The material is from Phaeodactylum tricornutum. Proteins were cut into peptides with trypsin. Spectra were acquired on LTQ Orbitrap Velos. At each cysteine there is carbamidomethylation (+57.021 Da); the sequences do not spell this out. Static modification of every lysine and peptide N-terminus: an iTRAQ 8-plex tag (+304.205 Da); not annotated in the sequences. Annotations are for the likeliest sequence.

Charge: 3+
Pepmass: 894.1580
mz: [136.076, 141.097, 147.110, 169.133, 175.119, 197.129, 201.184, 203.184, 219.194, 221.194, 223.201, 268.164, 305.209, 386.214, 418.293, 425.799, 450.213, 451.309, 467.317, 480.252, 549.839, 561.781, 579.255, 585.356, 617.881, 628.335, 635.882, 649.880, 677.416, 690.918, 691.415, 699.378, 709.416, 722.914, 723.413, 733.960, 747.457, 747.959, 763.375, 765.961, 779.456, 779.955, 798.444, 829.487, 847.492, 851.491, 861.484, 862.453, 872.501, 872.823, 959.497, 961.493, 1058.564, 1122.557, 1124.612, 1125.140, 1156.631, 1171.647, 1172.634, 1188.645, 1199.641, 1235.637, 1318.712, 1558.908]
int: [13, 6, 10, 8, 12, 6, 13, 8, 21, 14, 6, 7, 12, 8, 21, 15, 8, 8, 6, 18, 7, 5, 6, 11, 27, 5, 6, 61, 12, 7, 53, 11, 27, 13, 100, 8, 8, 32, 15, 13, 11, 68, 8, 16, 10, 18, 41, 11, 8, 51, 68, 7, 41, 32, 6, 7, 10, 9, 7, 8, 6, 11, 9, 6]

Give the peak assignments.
{"y1 +R": 175.119, "y4 +AGM[Oxidation]": 450.213, "y5 +E": 579.255, "y7 +AI": 763.375, "y8 +V": 862.453, "y9 +P": 959.497, "y9++": 480.252, "y10 +Y": 1122.557, "y10++": 561.781, "y11 +I": 1235.637, "b1 +I": 418.293, "b2++ +K": 425.799, "b4++ +M[Oxidation]T": 549.839, "b5++ +A": 585.356, "b6++ +E": 649.880, "b7++ +F": 723.413, "b8 +I": 1558.908, "b8++": 779.955, "b9++ +Y": 861.484, "y4-CH4SO": 386.214, "y6-CH4SO": 628.335, "y7-CH4SO": 699.378, "y8-CH4SO": 798.444, "y10-CH4SO": 1058.564, "y12-CH4SO": 1318.712, "b16-NH3++": 1171.647, "parent-CH4SO+++": 872.823, "PV-CO internal": 169.133, "PV internal": 197.129, "PVA internal": 268.164, "Imm-Y": 136.076, "whole tag": 305.209}

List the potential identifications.
  IKM[Oxidation]TAEFIYPVAIEAGM[Oxidation]R: confident, 99%

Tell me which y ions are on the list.
y1, y4, y5, y7, y8, y9, y10 and y11.

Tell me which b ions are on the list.
b1, b2, b4, b5, b6, b7, b8 and b9.